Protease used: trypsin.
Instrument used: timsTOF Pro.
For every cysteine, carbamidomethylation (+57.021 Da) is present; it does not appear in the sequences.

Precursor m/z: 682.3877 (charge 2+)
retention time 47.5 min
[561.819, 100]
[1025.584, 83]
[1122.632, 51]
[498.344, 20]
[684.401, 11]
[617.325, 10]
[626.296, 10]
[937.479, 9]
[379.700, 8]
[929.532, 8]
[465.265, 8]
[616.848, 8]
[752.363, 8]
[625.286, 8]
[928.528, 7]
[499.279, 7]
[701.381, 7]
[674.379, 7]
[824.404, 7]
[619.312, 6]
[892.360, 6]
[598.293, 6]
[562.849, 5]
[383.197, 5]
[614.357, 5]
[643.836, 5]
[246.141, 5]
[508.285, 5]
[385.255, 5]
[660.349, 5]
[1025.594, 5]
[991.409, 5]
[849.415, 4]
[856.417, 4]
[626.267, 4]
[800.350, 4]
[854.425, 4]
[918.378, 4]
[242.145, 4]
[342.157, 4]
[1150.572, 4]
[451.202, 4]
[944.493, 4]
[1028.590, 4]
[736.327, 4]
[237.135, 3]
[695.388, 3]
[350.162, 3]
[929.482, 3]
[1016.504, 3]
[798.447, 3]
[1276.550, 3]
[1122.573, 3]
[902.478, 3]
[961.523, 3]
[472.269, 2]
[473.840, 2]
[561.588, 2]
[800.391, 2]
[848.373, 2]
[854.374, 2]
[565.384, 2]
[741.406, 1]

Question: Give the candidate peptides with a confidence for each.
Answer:
* IQPPPFADLPLR - 99%

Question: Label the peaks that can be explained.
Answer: 385.255 -> y3; 498.344 -> y4; 561.819 -> y10++; 616.848 -> y11-H2O++; 617.325 -> y11-NH3++; 684.401 -> y6; 849.415 -> b8-NH3; 928.528 -> y8; 929.532 -> y8 iso1; 961.523 -> b9-H2O; 1025.584 -> y9; 1122.632 -> y10